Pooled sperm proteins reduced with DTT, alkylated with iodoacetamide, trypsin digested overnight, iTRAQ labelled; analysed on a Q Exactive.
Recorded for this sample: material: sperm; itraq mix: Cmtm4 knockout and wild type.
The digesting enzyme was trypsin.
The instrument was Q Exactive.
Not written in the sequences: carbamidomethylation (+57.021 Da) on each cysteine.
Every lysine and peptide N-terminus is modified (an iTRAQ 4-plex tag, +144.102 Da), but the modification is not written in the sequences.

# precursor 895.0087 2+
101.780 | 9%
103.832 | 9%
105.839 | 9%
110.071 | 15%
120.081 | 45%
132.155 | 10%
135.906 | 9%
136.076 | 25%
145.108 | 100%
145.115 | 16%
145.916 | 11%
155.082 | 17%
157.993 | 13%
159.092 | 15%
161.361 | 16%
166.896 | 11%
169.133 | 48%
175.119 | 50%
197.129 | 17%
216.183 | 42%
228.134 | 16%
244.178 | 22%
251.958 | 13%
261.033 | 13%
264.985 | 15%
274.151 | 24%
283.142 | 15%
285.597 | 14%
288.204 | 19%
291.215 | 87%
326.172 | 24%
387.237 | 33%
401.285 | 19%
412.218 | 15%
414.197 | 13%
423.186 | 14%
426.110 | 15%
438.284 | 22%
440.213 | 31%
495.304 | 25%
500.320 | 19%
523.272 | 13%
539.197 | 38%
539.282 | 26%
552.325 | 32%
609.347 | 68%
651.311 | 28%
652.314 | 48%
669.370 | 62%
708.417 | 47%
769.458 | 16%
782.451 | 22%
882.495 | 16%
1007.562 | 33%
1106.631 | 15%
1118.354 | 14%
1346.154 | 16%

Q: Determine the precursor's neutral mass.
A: Applying (m/z − 1.00728) × 2 yields 1788.003 Da.

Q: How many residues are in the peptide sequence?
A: A total of 15 residues.

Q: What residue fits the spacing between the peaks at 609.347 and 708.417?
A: Difference 99.070, in line with valine (V) (residue mass 99.068).

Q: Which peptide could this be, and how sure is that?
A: VPVENVLGEVGGGFK (99%)

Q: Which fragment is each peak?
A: imm. F (120.08); intact tag (145.11); a1 (216.18); b1 (244.18); y1 (291.22); internal PVE (326.17); y2 (438.28); internal PVEN (440.21); y3 (495.30); internal PVENV (539.28); y4 (552.33); y5 (609.35); y6 (708.42); b6 (782.45); y9 (1007.56); y10 (1106.63)